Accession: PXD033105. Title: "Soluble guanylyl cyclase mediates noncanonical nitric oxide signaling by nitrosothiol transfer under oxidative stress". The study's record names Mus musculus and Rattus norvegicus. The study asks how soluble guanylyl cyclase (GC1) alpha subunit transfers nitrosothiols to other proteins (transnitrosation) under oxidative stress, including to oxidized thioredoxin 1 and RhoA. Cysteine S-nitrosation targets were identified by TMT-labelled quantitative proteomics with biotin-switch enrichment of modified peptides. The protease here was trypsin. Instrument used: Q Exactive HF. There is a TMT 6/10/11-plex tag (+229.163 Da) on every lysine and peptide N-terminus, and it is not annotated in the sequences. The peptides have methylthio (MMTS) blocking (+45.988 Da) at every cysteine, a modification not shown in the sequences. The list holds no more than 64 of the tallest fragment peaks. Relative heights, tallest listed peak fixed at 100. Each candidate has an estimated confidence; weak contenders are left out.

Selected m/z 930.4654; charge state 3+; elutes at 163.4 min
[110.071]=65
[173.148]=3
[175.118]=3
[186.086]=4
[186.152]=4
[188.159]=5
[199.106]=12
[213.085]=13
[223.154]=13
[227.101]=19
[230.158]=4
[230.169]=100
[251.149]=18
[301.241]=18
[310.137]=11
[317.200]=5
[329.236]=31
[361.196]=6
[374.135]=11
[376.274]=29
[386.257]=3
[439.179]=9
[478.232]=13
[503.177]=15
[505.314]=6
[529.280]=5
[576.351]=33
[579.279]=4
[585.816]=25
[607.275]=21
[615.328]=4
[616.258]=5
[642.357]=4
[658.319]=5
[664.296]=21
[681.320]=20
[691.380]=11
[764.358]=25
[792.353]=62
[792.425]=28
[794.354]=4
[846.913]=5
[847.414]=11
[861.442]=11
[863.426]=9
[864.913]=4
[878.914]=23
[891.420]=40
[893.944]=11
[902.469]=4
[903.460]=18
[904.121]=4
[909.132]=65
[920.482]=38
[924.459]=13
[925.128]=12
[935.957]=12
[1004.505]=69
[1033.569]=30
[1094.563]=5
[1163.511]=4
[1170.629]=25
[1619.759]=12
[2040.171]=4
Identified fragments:
y1+ +K: 376.274
y2+ +E: 505.314
y3+ +A: 576.351
y4+ +D: 691.380
y5+ +T: 792.425
y6+ +Q: 920.482
y7+ +L: 1033.569
y8+ +H: 1170.629
y8++: 585.816
y9++ +I: 642.357
b1+ +V: 329.236
b2+ +C: 478.232
b3+ +E: 607.275
b4+ +G: 664.296
b5+ +Q: 792.353
b6+ +V: 891.420
b7+ +L: 1004.505
b12+: 1619.759
b13++ +H: 878.914
y6-H2O+: 902.469
y6-NH3+: 903.460
a1+: 301.241
a3+: 579.279
a5+: 764.358
a6+: 863.426
p-CH4SO+++: 909.132
p-H2O+++: 924.459
int. GQ: 186.086
int. PE-CO: 199.106
int. IH-CO: 223.154
int. PE: 227.101
int. IH: 251.149
int. PEM(ox): 374.135
int. PEM(ox)E: 503.177
int. PEM(ox)EI: 616.258
imm H: 110.071
whole tag: 230.169
Possible peptides:
1. VCEGQVLPEM(ox)EIHLQTDAEK [99%]
Share of listed intensity explained: 83%
Cleavages seen: 16 of 19
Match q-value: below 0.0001
Protein match: Heat shock protein 75 kDa, mitochondrial (Trap1, Q5XHZ0)
Residues: 134-153
Observed mass: 2788.374 Da